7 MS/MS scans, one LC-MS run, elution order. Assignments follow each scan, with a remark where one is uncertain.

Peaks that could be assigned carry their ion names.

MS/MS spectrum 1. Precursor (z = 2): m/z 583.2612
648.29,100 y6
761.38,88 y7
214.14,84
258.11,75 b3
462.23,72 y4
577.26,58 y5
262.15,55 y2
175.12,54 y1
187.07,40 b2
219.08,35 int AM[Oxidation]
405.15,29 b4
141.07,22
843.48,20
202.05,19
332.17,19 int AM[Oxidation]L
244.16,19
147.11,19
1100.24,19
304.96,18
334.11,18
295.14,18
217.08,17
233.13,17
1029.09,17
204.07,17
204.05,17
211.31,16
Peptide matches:
  ADAM[Oxidation]LADAQ[Deamidated]SR (prob. 98%)
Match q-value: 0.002

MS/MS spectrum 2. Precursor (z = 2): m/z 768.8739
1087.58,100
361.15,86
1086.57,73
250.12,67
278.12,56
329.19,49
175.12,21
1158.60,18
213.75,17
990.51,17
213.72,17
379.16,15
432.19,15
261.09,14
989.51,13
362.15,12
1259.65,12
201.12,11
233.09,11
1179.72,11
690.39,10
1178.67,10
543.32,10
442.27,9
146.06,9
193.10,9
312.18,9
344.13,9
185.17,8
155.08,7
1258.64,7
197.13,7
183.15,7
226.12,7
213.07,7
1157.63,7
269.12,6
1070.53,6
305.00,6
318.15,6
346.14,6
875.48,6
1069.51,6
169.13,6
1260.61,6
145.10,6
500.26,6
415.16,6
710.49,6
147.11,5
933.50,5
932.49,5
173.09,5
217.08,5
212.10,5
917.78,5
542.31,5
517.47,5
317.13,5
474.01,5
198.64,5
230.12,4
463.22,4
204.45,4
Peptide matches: no peptide assigned

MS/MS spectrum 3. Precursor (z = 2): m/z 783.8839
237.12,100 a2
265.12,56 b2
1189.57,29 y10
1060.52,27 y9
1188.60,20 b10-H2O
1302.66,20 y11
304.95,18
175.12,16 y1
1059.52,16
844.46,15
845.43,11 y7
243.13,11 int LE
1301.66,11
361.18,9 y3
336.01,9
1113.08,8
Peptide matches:
  TYLESQLEELGQ[Deamidated]R (prob. 95%)
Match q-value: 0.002

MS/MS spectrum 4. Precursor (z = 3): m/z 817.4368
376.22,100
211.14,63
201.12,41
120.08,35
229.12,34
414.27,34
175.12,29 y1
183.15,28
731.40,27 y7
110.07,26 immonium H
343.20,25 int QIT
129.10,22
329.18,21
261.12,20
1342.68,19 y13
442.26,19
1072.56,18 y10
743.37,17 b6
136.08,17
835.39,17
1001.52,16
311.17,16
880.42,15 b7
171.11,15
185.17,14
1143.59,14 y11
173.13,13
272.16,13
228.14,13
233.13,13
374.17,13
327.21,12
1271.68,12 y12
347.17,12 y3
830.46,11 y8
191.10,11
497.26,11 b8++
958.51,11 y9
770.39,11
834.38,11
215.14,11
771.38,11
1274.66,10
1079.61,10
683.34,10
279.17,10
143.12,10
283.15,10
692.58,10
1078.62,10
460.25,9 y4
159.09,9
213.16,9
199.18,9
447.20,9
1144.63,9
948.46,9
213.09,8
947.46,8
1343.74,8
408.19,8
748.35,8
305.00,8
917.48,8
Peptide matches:
  RDEQITHLLAQANQVASILGDR with an M+2 precursor (prob. 99%)
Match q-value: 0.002

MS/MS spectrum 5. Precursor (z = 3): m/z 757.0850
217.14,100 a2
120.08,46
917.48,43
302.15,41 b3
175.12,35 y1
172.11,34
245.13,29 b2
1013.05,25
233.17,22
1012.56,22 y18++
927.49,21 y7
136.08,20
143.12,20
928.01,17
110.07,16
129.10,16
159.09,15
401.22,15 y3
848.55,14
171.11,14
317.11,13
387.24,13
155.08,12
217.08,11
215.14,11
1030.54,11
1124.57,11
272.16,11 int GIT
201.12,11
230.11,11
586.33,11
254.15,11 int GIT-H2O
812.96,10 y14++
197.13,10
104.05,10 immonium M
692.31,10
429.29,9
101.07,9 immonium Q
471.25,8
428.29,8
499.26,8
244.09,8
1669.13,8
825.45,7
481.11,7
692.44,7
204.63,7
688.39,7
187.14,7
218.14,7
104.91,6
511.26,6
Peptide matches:
  MIGITQAEAVLTIELQRPER with an M+1 precursor (prob. 85%)
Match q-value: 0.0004

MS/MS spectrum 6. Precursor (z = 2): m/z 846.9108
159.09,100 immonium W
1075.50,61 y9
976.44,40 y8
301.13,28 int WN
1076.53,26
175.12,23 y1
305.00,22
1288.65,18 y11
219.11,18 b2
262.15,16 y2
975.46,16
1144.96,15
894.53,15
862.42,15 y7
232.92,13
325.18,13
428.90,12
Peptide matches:
  AFWNVVNWADVQ[Deamidated]SR (prob. 90%)
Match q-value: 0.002

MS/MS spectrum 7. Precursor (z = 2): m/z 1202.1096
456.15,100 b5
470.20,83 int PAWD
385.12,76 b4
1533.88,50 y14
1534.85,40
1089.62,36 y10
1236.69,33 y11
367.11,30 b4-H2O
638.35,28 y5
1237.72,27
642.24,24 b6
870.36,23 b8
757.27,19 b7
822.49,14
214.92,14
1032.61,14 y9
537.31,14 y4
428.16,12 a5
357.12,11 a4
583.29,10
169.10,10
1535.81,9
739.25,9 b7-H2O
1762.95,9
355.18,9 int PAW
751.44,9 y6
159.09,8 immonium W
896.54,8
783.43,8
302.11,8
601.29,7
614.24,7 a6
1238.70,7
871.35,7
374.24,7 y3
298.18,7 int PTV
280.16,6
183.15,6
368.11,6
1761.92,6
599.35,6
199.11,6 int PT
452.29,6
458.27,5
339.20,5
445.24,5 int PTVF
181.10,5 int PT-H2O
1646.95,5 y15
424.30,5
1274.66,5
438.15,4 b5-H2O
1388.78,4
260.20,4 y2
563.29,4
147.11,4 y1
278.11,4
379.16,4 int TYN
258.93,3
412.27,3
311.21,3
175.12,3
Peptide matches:
  C[Pyro-carbamidomethyl]GSPAWDLPTVFGPIAITYNIK (prob. 70%)

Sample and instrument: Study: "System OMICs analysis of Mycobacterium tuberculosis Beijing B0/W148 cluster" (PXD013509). Source species: Mycobacterium tuberculosis. Sample conditions: material: cells; medium: Middlebrook 7H9 with OADC; extract: whole-cell lysate, in-gel trypsin digest. Protease: trypsin. Spectra from Q Exactive.